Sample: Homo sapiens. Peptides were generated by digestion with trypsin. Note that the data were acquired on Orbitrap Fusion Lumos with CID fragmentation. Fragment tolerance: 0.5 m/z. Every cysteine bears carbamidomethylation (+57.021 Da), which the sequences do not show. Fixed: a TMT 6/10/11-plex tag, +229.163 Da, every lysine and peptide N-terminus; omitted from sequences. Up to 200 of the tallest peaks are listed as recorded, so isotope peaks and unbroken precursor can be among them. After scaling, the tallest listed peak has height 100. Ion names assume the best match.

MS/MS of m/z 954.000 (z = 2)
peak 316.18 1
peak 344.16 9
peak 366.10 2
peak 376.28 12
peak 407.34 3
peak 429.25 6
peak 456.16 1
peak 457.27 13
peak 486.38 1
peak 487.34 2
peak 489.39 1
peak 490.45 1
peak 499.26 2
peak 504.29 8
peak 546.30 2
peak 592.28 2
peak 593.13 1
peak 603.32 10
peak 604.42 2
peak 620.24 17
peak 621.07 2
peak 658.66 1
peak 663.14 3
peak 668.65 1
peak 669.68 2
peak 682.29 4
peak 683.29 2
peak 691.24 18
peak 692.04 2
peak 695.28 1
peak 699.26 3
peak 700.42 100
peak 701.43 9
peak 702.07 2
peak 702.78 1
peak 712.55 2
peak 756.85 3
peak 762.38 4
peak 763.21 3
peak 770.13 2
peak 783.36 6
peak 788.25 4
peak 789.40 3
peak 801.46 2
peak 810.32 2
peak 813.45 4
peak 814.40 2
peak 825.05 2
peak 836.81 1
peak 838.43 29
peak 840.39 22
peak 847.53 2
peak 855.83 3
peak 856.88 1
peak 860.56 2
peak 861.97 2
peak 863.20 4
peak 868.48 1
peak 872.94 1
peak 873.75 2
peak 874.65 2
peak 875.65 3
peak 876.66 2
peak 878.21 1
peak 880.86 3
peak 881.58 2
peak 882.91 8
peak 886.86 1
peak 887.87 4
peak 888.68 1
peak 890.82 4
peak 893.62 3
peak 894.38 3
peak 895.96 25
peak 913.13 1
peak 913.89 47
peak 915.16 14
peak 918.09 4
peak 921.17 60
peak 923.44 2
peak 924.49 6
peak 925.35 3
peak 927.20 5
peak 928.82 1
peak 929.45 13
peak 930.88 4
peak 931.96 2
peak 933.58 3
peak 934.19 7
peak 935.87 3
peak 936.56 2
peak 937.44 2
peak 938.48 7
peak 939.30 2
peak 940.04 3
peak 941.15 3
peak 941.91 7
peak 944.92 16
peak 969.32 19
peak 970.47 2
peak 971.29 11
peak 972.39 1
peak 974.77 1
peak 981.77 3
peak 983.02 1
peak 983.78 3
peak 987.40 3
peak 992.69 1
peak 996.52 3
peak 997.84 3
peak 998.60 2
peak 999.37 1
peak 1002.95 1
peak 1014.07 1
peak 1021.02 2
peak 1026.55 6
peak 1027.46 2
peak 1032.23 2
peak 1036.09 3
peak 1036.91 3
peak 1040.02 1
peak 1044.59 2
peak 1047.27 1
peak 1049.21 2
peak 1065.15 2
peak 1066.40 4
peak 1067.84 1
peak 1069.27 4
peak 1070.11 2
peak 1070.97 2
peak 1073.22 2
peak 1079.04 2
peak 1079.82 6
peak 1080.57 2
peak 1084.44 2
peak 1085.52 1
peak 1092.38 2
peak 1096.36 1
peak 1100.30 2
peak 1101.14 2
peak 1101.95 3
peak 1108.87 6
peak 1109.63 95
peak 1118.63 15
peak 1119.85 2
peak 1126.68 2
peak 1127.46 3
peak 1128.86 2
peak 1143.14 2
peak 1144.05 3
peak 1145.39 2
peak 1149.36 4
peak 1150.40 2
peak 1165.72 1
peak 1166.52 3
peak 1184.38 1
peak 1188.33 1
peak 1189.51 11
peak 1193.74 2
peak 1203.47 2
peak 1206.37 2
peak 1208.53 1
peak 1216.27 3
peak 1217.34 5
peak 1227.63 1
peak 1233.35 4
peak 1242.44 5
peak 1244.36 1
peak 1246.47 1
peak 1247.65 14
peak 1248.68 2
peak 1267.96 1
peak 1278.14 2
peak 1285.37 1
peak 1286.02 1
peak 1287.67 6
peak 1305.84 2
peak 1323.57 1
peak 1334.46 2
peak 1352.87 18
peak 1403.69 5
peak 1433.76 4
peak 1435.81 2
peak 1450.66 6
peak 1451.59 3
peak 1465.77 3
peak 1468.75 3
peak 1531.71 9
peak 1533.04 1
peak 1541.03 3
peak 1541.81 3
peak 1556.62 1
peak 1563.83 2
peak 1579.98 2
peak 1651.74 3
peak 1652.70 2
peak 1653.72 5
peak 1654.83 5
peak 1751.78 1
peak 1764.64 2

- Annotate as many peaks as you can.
  376.28 (y1 +K), 504.29 (y2 +Q), 700.42 (y4 +PV), 938.48 (y6 +GT[+79.9663]), 1450.66 (y10), 1563.83 (y11 +I), 344.16 (b1 +N), 457.27 (b2 +I), 620.24 (b3 +Y), 691.24 (b4 +A), 838.43 (b5 +F), 969.32 (b6 +M), 1026.55 (b7 +G), 1403.69 (b10 +T[+79.9663]PV), 1531.71 (b11 +Q), 487.34 (y2-NH3), 783.36 (y5-H3PO4), 840.39 (y6-H3PO4), 1118.63 (y8-H3PO4), 1465.77 (y11-H3PO4), 1109.63 (b8-H3PO4), 1189.51 (b8-H2O), 1433.76 (b11-H3PO4), 429.25 (a2), 592.28 (a3), 603.32 (y3 or b3-NH3), 944.92 (precursor-H2O 2+), 621.07 (b3 isotope), 701.43 (y4 isotope), 939.30 (y6 isotope), 970.47 (b6 isotope), 1027.46 (b7 isotope), 1451.59 (y10 isotope)

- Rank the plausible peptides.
  NIYAFMGT[+79.9663]PVQK
Confidence: near certain

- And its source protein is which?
  Proliferation marker protein Ki-67 (MKI67, P46013), residues 1550 to 1561.

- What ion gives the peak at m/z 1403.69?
  m/z 1403.69 is assigned as b10, that is, the first 10 residues (NIYAFMGTPV), charge 1+.

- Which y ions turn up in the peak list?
  y1, y2, y4, y6, y10 and y11.